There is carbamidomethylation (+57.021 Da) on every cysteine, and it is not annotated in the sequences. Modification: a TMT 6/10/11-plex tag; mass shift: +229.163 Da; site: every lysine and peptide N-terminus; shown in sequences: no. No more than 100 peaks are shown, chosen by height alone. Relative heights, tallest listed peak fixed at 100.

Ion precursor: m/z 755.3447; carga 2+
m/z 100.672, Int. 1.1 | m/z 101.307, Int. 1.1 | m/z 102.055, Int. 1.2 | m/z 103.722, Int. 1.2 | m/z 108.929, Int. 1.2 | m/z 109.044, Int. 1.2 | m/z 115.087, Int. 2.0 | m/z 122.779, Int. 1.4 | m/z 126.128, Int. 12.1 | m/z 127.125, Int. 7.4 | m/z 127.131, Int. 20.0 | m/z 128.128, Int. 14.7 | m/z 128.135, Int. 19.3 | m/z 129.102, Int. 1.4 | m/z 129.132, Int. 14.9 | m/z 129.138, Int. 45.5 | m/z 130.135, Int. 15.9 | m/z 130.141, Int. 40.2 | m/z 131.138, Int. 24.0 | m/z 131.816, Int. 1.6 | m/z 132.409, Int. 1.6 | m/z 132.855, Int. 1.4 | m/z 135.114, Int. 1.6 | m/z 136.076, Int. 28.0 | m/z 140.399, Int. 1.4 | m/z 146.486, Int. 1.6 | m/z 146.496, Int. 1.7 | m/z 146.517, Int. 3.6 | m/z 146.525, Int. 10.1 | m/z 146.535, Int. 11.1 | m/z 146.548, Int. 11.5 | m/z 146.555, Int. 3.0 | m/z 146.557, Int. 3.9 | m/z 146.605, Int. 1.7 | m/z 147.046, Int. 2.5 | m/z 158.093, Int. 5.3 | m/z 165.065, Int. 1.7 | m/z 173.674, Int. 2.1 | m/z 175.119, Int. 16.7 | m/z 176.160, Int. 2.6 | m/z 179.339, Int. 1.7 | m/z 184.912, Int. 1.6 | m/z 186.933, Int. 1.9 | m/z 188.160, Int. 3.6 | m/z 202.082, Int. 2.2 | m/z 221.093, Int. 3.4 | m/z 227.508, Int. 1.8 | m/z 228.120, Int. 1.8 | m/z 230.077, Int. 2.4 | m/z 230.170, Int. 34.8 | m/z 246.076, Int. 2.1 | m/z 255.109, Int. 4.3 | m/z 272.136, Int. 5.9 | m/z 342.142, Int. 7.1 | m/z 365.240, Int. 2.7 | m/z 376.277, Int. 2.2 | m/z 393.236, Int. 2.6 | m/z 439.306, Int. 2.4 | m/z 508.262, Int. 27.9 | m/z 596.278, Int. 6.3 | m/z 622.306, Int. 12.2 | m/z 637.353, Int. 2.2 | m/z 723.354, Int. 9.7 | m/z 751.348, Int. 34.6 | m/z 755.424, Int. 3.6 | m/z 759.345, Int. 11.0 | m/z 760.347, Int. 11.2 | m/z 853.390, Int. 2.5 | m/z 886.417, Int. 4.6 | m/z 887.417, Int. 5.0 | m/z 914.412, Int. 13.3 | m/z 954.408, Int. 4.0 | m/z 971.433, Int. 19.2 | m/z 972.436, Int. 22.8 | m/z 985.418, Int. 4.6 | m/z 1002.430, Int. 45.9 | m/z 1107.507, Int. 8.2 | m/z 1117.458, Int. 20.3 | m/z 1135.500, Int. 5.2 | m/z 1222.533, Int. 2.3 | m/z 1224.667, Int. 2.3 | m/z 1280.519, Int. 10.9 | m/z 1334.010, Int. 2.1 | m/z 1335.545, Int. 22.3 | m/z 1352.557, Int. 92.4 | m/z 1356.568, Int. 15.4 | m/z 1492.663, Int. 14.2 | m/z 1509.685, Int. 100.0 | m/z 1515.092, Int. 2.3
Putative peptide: YDNEYGYSNR
Reliability: 0.99
PTMs: only the fixed ones | Theoretical neutral mass: 1508.6735 Da | Mass error: +0.9 ppm | Share of listed intensity explained: 67% | Bonds covered: 7 of 9 | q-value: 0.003 | Residues the ladder does not order: Y7-N9
Peak assignments: Imm-E at 102.055, reporter ion at 126.128, reporter ion at 127.125, reporter ion at 127.131, reporter ion at 128.128, reporter ion at 128.135, reporter ion at 129.132, reporter ion at 129.138, reporter ion at 130.135, reporter ion at 130.141, reporter ion at 131.138, Imm-Y at 136.076, y1-NH3 at 158.093, y1 at 175.119, intact tag at 230.170, y2-NH3 at 272.136, a1 at 365.240, b1 at 393.236, b2 at 508.262, y5 at 596.278, b3 at 622.306, a4 at 723.354, b4 at 751.348, y6 at 759.345, a5 at 886.417, a5 13C at 887.417, b5 at 914.412, b6-NH3 at 954.408, b6 at 971.433, b6 13C at 972.436, y8 at 1002.430, y9 at 1117.458, prec at 1509.685

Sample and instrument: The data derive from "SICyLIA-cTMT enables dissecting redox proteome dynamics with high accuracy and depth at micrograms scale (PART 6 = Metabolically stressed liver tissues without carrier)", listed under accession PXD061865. The material is from Mus musculus. Experimental condition: strain: C57BL/6J background; material: liver; tmt channels: wild type and ob/ob mouse livers. Protease for the digest: trypsin. Instrument used: Orbitrap Fusion Lumos. Fragment m/z values are singly charged equivalents where a charge could be assigned, and as recorded otherwise.